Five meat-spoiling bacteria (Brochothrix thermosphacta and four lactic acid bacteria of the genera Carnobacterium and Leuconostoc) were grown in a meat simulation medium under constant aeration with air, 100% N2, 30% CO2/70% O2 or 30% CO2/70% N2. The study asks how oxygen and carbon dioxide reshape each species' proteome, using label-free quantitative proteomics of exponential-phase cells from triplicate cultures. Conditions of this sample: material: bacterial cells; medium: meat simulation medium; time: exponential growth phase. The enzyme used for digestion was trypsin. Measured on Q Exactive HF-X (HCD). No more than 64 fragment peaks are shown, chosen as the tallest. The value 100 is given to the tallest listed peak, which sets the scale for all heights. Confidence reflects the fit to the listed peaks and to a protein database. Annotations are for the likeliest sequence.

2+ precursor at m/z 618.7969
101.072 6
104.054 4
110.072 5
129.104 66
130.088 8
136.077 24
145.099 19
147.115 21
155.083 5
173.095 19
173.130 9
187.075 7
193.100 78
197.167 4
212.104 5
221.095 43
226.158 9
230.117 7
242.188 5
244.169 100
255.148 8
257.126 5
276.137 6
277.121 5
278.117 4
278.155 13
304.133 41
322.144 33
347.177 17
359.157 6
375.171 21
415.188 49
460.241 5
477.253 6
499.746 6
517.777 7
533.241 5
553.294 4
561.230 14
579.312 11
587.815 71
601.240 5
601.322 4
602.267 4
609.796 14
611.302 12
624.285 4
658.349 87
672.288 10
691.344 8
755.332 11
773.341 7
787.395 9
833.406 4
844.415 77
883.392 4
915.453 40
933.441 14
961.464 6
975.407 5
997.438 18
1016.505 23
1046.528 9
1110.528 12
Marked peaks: y1 at 147.115; y2 at 244.169; y4 at 460.241; y6 at 658.349; y7 at 787.395; y8 at 844.415; y9 at 915.453; y10 at 1016.505; b2 at 221.095; b3 at 322.144; y1-H2O at 129.104; y1-NH3 at 130.088; y2-H2O at 226.158; y10-H2O++ at 499.746; b3-H2O at 304.133; b4-H2O at 375.171; a2 at 193.100; parent-H2O++ at 609.796; int(TA-CO) at 145.099; int(TA-H2O) at 155.083; int(TA) at 173.095; int(GE) at 187.075; int(TAG-H2O) at 212.104; int(TAG) at 230.117; int(PTTD) at 415.188; immonium Y at 136.077
Candidates, best first:
* GYTAGEPTTDPK, probability 0.99
Modifications: none
Formula: C53H81N13O21
Error: +9.9 ppm
Bonds covered: 8 of 11
Taxon: Leuconostoc gelidum
Precursor neutral mass: 1235.579 Da
Order not fixed by the main ion series: G1-Y2, P7-T8, T9-D10